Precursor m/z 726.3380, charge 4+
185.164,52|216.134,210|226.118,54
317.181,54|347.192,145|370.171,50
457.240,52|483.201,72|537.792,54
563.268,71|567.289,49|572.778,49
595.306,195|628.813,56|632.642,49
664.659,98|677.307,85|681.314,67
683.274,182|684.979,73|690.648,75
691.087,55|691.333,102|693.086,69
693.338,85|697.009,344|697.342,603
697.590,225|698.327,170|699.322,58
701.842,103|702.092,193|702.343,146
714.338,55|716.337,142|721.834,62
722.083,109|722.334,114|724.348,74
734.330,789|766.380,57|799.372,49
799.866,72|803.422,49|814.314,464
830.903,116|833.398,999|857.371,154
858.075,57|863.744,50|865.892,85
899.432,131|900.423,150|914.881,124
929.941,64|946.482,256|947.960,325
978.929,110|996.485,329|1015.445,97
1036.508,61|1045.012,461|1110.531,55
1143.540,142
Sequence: SKTS[+79.9663]AQMPPPHENIDDKIVGNTDAEK
Certainty: strong
Other candidates: SKT[+79.9663]SAQMPPPHENIDDKIVGNTDAEK, very weak
Modifications: phosphorylation on S4
Chemical formula: C118H193N34O47PS
Precursor mass error: +0.5 ppm
Matched intensity: 79%
Cleavages seen: 17 of 25
Order not fixed by the main ion series: S1-K2, S4-Q6, N13-D15, T22-D23, A24-K26
Ions assigned, assuming the first:
b2 216.134
b3 317.181
y3 347.192
b5-H3PO4 457.240
y10(2+) 537.792
y5 563.268
b11-H3PO4(2+) 572.778
y11(2+) 595.306
y18(3+) 664.659
y6 677.307
b6 683.274
b18(3+) 690.648
y19(3+) 697.009
y19(3+)+i 697.342
precursor-H3PO4(4+) 701.842
precursor-H3PO4(4+)+i 702.092
precursor-H3PO4(4+)+2i 702.343
b7-H3PO4 716.337
precursor-H2O(4+) 721.834
precursor-NH3(4+) 722.083
precursor-NH3(4+)+i 722.334
y7 734.330
y14(2+) 766.380
b7 814.314
y15(2+) 830.903
y8 833.398
b15(2+) 857.371
b16-H3PO4(2+) 865.892
y16(2+) 899.432
b16(2+) 914.881
b17-H3PO4(2+) 929.941
y9 946.482
y17(2+) 947.960
b17(2+) 978.929
y18(2+) 996.485
y19-NH3(2+) 1036.508
y19(2+) 1045.012
y20(2+) 1110.531

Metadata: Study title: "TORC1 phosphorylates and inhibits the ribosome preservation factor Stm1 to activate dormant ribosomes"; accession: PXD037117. Organisms in this study: Saccharomyces cerevisiae and Homo sapiens. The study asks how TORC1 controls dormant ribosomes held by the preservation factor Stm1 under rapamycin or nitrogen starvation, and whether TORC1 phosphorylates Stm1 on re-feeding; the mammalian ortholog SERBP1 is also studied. Recorded for this sample: extract: phosphopeptides (Fe(III)-IMAC enrichment). Measured on Orbitrap Fusion Lumos.